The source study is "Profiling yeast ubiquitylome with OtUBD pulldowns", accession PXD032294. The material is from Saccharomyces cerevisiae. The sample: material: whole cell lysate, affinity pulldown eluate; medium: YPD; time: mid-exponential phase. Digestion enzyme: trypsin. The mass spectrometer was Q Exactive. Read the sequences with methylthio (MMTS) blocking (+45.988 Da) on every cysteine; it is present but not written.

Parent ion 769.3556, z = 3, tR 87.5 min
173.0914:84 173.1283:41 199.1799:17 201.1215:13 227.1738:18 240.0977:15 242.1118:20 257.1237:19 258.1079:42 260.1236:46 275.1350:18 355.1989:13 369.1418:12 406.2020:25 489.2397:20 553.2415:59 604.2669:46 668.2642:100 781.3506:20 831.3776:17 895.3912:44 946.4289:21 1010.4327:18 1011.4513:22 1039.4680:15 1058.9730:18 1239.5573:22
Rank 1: TASIETLHESNLDNLDM[Oxidation]GSSR
P(correct): 0.90
Modifications: oxidation on M17; Theoretical neutral mass: 2305.0492 Da; Error: -1.8 ppm; Bond coverage: 7 of 20; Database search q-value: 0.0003; Organism: Saccharomyces cerevisiae; Residues whose order the peaks leave open: T1-A2, I4-D13, G18-R21
Explained peaks:
b2	173.0914
internal-SI-CO	173.1283
internal-SI	201.1215
b3-H2O	242.1118
b3	260.1236
b4-H2O	355.1989
y4	406.2020
y5-CH4SO	489.2397
y5	553.2415
y6-CH4SO	604.2669
y6	668.2642
y7	781.3506
y8	895.3912
y19-NH3^2	1058.9730